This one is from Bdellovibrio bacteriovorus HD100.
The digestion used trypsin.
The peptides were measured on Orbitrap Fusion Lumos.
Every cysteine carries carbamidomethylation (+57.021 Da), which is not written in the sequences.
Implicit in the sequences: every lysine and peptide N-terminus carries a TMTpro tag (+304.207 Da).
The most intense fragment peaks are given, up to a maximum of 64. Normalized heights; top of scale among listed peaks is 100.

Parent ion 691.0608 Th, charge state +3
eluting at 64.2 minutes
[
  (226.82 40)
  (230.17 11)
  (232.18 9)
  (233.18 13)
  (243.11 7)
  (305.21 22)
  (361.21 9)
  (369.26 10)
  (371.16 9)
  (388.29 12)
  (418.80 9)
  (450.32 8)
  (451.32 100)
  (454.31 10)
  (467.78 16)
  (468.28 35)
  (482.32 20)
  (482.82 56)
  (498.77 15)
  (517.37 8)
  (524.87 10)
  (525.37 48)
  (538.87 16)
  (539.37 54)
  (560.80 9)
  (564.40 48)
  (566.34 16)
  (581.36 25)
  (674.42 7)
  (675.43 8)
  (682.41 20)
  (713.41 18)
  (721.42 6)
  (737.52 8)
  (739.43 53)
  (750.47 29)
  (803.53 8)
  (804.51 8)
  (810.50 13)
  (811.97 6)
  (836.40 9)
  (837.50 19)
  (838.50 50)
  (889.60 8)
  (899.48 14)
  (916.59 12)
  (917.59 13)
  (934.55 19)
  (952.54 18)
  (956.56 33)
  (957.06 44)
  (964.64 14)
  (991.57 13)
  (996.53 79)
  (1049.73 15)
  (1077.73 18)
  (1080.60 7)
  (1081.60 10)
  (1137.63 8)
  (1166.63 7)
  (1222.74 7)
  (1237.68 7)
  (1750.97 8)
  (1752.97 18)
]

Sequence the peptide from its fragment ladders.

At charge 3+, a precursor m/z of 691.0608 gives a neutral mass of 2070.161 Da.

Starting from water plus a proton (19.018), the y series reads from the C-terminus:
y1 451.32: +432.30 = K(+304.21)
y2 564.40: +113.08 = L/I
y? 750.47: +186.07 = possibly W, or A + D, or E + G
y? 837.50: +87.03 = S
y? 934.55: +97.05 = P
y? 991.57: +57.02 = G
Gap from the last y ion to MH+: 1079.60 = a gap of unknown composition

b ions, from the N-terminus, starting at a proton (1.007):
b1 468.28: +467.27 = Y with the terminal +304.21
b2 581.36: +113.08 = L/I
b3 682.41: +101.05 = T
b4 739.43: +57.02 = G
b5 838.50: +99.07 = V
b6 952.54: +114.04 = N
b7 1080.60: +128.06 = Q
b8 1137.63: +57.03 = G

Putting the steps together: YLTGVNQGPS(186.07 Da)LK. This is not a full sequence. I and L are not distinguished.

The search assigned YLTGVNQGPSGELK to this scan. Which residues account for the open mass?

186.07: GE, 186.064 by calculation
Whole peptide: calculated 2070.161 Da, measured 2070.161.

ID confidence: high, 99%
Peak identities:
  305.21 intact tag
  371.16 int. PSGE
  451.32 y1
  467.78 y6 2+
  468.28 b1
  564.40 y2
  581.36 b2
  675.43 y3-H2O
  682.41 b3
  721.42 b4-H2O
  739.43 b4
  750.47 y4
  810.50 a5
  837.50 y5
  838.50 b5
  934.55 y6
  952.54 b6
  991.57 y7
  1080.60 b7
  1137.63 b8